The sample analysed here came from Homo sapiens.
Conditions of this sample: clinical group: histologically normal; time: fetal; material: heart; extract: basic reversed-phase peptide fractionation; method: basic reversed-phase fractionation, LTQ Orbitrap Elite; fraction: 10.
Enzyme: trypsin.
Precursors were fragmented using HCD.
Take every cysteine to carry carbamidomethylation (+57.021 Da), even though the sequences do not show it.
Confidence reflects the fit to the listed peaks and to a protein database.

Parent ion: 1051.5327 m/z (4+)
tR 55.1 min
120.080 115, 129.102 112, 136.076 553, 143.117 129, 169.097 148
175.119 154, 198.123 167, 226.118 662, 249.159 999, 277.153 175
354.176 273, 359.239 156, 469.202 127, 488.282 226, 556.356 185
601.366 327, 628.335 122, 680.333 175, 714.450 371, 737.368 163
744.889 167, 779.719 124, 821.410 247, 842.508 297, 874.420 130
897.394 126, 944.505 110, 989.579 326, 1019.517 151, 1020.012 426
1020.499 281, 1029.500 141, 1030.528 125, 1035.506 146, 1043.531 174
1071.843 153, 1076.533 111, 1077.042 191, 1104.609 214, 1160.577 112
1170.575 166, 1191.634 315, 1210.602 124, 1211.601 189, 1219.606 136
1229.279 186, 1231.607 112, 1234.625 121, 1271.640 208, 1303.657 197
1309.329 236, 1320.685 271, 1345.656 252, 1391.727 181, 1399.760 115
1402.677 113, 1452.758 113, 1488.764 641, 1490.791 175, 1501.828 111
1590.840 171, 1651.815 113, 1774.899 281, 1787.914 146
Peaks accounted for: 175.119 (y1), 359.239 (y3), 488.282 (y4), 601.366 (y5), 714.450 (y6), 842.508 (y7), 989.579 (y8), 1104.609 (y9), 1191.634 (y10), 1320.685 (y11), 1391.727 (y12), 1488.764 (y13), 744.889 (y13++), 1774.899 (y16), 944.505 (y17++), 1309.329 (y34+++), 277.153 (b2), 1071.843 (b28+++), 1303.657 (y11-NH3), 1271.640 (y22-H2O++), 249.159 (a2), 169.097 (internal PA), 198.123 (internal PQ-CO), 226.118 (internal PQ), 354.176 (internal PQQ), 469.202 (internal PQQD), 120.080 (immonium F), 136.076 (immonium Y)
Best candidate: YIPQQDALEDKIVEFHHNHIGQTPAESDFQLLEIAR selected as M+1
Confidence: 0.80
Other contenders: YIPQQDALEDKIVEFHHN[+0.9840]HIGQTPAESDFQLLEIAR, probability 0.10
Measured neutral mass: 4202.102 Da (M+1 peak)